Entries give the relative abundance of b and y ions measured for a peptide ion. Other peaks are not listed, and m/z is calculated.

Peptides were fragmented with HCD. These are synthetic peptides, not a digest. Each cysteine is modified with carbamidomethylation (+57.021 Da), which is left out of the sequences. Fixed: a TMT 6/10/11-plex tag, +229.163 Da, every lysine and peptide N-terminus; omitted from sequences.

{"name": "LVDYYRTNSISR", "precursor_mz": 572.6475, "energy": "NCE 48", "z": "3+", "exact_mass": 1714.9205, "peaks": [[175.119, 57, "y1"], [262.151, 12, "y2"], [343.254, 40, "b1"], [375.235, 5, "y3"], [442.323, 21, "b2"], [462.267, 10, "y4"], [498.765, 1, "y8^2+"], [520.292, 5, "b6^2+"], [557.350, 100, "b3"], [576.310, 12, "y5"], [580.296, 10, "y9^2+"], [627.838, 3, "b8^2+"], [677.358, 19, "y6"], [687.344, 1, "y11^2+"], [720.413, 14, "b4"], [883.476, 2, "b5"]]}

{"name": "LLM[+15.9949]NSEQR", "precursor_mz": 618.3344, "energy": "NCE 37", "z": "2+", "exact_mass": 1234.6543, "peaks": [[175.119, 100, "y1"], [303.178, 68, "y2"], [343.254, 77, "b1"], [432.220, 4, "y3"], [456.338, 47, "b2"], [519.252, 11, "y4"], [603.374, 12, "b3"], [633.295, 21, "y5"], [717.417, 8, "b4"], [780.331, 4, "y6"], [804.449, 9, "b5"], [893.415, 7, "y7"], [933.491, 16, "b6"]]}

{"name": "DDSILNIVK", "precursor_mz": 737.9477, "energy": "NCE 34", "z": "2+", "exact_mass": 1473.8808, "peaks": [[345.197, 31, "b1"], [376.276, 100, "y1"], [460.224, 85, "b2"], [475.344, 57, "y2"], [547.256, 43, "b3"], [588.428, 23, "y3"], [660.340, 49, "b4"], [702.471, 43, "y4"], [773.424, 40, "b5"], [815.555, 35, "y5"], [887.467, 54, "b6"], [928.639, 8, "y6"], [1000.551, 32, "b7"], [1015.671, 24, "y7"], [1099.620, 20, "b8"], [1130.698, 9, "y8"]]}

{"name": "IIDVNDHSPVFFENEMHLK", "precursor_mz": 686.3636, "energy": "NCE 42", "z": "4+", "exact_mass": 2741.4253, "peaks": [[313.713, 25, "y3^2+"], [343.254, 34, "b1"], [376.276, 100, "y1"], [379.233, 4, "y4^2+"], [456.338, 20, "b2"], [489.360, 96, "y2"], [500.776, 4, "y6^2+"], [518.785, 23, "b7^2+"], [562.301, 28, "b8^2+"], [565.297, 3, "y7^2+"], [571.365, 79, "b3"], [610.827, 8, "b9^2+"], [626.419, 48, "y3"], [638.831, 6, "y8^2+"], [660.361, 12, "b10^2+"], [670.434, 21, "b4"], [712.366, 6, "y9^2+"], [733.896, 6, "b11^2+"], [757.459, 16, "y4"], [784.477, 15, "b5"], [807.430, 2, "b12^2+"], [810.426, 3, "y11^2+"], [871.951, 1, "b13^2+"], [886.502, 5, "y5"], [899.504, 67, "b6"], [1000.545, 7, "y6"], [1036.562, 4, "b7"], [1123.594, 4, "b8"], [1129.587, 4, "y7"], [1276.656, 3, "y8"], [1423.724, 1, "y9"]]}

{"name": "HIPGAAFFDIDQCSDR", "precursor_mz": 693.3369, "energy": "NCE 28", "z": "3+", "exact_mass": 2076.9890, "peaks": [[175.119, 6, "y1"], [290.146, 3, "y2"], [317.697, 12, "b4^2+"], [333.137, 1, "y5^2+"], [353.216, 47, "b5^2+"], [367.229, 12, "b1"], [377.178, 6, "y3"], [388.734, 100, "b6^2+"], [447.193, 3, "y7^2+"], [462.269, 28, "b7^2+"], [480.313, 48, "b2"], [535.803, 4, "b8^2+"], [537.209, 13, "y4"], [578.240, 6, "y9^2+"], [593.316, 47, "b9^2+"], [634.387, 3, "b4"], [649.858, 2, "b10^2+"], [651.775, 3, "y10^2+"], [665.267, 20, "y5"], [705.424, 13, "b5"], [707.372, 5, "b11^2+"], [771.401, 1, "b12^2+"], [776.462, 35, "b6"], [780.294, 40, "y6"], [799.849, 3, "y14^2+"], [893.378, 20, "y7"], [923.530, 17, "b7"], [1008.405, 36, "y8"], [1070.599, 2, "b8"], [1155.474, 28, "y9"], [1185.625, 6, "b9"], [1302.542, 7, "y10"], [1373.579, 1, "y11"]]}